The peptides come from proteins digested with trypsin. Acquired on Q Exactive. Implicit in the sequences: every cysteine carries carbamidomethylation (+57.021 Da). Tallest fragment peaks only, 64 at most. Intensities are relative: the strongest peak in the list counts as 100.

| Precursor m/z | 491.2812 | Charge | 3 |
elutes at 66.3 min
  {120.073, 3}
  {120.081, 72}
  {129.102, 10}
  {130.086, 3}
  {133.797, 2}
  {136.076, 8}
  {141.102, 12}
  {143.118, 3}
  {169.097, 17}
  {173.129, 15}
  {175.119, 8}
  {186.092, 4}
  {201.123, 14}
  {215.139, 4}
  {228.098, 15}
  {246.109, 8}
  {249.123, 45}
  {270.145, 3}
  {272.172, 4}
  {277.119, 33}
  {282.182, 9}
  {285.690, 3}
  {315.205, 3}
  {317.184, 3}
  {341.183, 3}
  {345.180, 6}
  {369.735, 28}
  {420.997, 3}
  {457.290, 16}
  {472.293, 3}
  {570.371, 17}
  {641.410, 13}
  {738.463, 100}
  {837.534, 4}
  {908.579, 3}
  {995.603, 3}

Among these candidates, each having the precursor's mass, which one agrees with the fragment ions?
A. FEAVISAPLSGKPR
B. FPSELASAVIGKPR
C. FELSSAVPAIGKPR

Option C.

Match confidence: 0.99
Assigned peaks:
738.463 → y7
120.081 → Imm-F
249.123 → a2
277.119 → b2
369.735 → y7²⁺
169.097 → int PA
570.371 → y5
457.290 → y4
228.098 → int SSA-H2O
173.129 → int LS-CO
201.123 → int LS
641.410 → y6
141.102 → int PA-CO
282.182 → int PAI
175.119 → y1
246.109 → int SSA
345.180 → int SSAV
837.534 → y8
272.172 → y2
995.603 → y10
285.690 → y5²⁺